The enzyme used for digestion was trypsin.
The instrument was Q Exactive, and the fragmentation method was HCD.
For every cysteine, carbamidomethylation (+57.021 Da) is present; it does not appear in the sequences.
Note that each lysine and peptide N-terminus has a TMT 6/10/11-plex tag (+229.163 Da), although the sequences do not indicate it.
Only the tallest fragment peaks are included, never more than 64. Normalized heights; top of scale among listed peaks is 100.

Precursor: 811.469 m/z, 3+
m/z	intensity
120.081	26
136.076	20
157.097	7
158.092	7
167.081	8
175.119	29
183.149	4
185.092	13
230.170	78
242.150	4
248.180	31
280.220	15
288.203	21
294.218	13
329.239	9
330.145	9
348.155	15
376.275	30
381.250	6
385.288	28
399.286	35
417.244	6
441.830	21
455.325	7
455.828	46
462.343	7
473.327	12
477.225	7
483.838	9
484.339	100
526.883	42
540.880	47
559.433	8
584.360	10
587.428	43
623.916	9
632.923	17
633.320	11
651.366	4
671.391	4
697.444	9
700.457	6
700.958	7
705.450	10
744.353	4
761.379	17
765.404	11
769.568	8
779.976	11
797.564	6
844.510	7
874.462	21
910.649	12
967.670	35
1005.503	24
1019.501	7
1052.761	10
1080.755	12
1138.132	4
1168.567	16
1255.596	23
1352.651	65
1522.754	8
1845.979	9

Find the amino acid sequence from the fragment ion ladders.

Precursor m/z 811.469 at 3+ works out to 2431.385 Da neutral mass.

The y ions, taken from the C-terminus, build up from water plus a proton (19.018):
y1 175.119: +156.101 = R
y2 288.203: +113.084 = L/I
y3 417.244: +129.041 = E
y5 633.320: +216.076 = perhaps D + T, or E + S (order unknown)
y6 761.379: +128.059 = Q
y7 874.462: +113.083 = L/I
y8 1005.503: +131.041 = M
y9 1168.567: +163.064 = Y
y10 1255.596: +87.029 = S
y11 1352.651: +97.055 = P
y13 1522.754: +170.103 = perhaps A + V, or G + L/I (order unknown)
y ion 1845.979: +323.225 = residues not identified by this step
Subtracting the last y ion from MH+: 586.41 = K(+229.16) with the terminal +229.16

The b series is read from the N-terminus and starts from a proton (1.007):
b1 587.428: +586.421 = K(+229.16) with the terminal +229.16
b3 797.564: +210.136 = perhaps L/I + P (order unknown)
b4 910.649: +113.085 = L/I
b5 967.670: +57.021 = G
b6 1080.755: +113.085 = L/I

Reading, N- to C-terminus: K<210.136>LGLPSYMLQ<216.076>ELR (unresolved stretches are given as masses). I and L are not distinguished.

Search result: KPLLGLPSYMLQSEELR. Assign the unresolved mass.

The gap of 210.136 is PL, calculated 210.137.
The gap of 216.076 is SE, calculated 216.075.
The whole peptide comes to 2431.391 Da, against 2431.385 measured.

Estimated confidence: firm
What each peak is:
imm Y	136.076
int. PS-CO	157.097
y1-NH3	158.092
int. PS-H2O	167.081
y1	175.119
int. PS	185.092
cleaved tag	230.170
int. LQ	242.150
y2	288.203
b1++	294.218
int. PSY-H2O	330.145
int. PSY	348.155
int. PLLG	381.250
b3++	399.286
y3	417.244
b4++	455.828
b5++	484.339
b6++	540.880
a1	559.433
b1	587.428
b8-H2O++	623.916
b8++	632.923
y5	633.320
b9-H2O++	705.450
y6-NH3	744.353
y6	761.379
a3	769.568
b10++	779.976
b3	797.564
y7	874.462
b4	910.649
b5	967.670
y8	1005.503
a6	1052.761
b6	1080.755
y9	1168.567
y10	1255.596
y11	1352.651
y13	1522.754
y16	1845.979